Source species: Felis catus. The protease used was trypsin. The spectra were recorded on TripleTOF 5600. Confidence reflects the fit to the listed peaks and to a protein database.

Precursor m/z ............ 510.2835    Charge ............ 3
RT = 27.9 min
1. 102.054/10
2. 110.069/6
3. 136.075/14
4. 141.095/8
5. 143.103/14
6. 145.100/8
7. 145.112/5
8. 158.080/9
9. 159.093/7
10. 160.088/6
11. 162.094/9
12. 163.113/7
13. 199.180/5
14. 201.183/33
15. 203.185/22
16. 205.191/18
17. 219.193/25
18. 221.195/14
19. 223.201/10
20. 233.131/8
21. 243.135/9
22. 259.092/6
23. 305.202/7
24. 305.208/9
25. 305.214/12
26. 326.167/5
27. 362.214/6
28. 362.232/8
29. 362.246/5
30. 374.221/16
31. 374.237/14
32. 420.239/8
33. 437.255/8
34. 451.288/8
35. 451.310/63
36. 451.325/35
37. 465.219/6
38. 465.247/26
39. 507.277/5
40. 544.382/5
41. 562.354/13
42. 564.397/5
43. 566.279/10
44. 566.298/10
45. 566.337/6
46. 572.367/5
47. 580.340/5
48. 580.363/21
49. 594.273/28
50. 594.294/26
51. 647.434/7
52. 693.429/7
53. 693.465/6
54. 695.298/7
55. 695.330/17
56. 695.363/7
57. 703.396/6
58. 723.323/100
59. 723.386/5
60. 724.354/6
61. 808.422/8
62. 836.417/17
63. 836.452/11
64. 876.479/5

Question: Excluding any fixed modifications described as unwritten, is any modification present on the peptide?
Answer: The answer is yes: an iTRAQ 8-plex tag on the N-terminus, carbamidomethylation on C1 and an iTRAQ 8-plex tag on K7.

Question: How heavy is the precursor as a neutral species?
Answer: M = (m/z − 1.00728) × 3 = 1527.829 Da.

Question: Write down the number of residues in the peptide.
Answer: Residues: 7.

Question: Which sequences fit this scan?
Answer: {"[iTRAQ8plex]-C[Carbamidomethyl]EELLEK[iTRAQ8plex]": "95%", "[iTRAQ8plex]-C[Carbamidomethyl]EELIEK[iTRAQ8plex]": "5%"}

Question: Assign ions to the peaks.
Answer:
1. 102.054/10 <imm. E>
2. 110.069/6 <?>
3. 136.075/14 <?>
4. 141.095/8 <?>
5. 143.103/14 <?>
6. 145.100/8 <?>
7. 145.112/5 <?>
8. 158.080/9 <?>
9. 159.093/7 <?>
10. 160.088/6 <?>
11. 162.094/9 <?>
12. 163.113/7 <?>
13. 199.180/5 <?>
14. 201.183/33 <?>
15. 203.185/22 <?>
16. 205.191/18 <?>
17. 219.193/25 <?>
18. 221.195/14 <?>
19. 223.201/10 <?>
20. 233.131/8 <?>
21. 243.135/9 <?>
22. 259.092/6 <?>
23. 305.202/7 <?>
24. 305.208/9 <?>
25. 305.214/12 <intact tag>
26. 326.167/5 <?>
27. 362.214/6 <?>
28. 362.232/8 <?>
29. 362.246/5 <?>
30. 374.221/16 <?>
31. 374.237/14 <?>
32. 420.239/8 <?>
33. 437.255/8 <a1>
34. 451.288/8 <?>
35. 451.310/63 <?>
36. 451.325/35 <y1>
37. 465.219/6 <?>
38. 465.247/26 <b1>
39. 507.277/5 <?>
40. 544.382/5 <?>
41. 562.354/13 <y2-H2O>
42. 564.397/5 <?>
43. 566.279/10 <?>
44. 566.298/10 <a2>
45. 566.337/6 <?>
46. 572.367/5 <?>
47. 580.340/5 <?>
48. 580.363/21 <y2>
49. 594.273/28 <?>
50. 594.294/26 <b2>
51. 647.434/7 <?>
52. 693.429/7 <?>
53. 693.465/6 <?>
54. 695.298/7 <?>
55. 695.330/17 <a3>
56. 695.363/7 <?>
57. 703.396/6 <?>
58. 723.323/100 <b3>
59. 723.386/5 <?>
60. 724.354/6 <?>
61. 808.422/8 <a4>
62. 836.417/17 <b4>
63. 836.452/11 <?>
64. 876.479/5 <?>

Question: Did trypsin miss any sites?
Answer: No missed cleavages.

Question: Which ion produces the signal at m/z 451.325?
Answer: The ion y1 accounts for m/z 451.325: the last residue (K), charge 1+.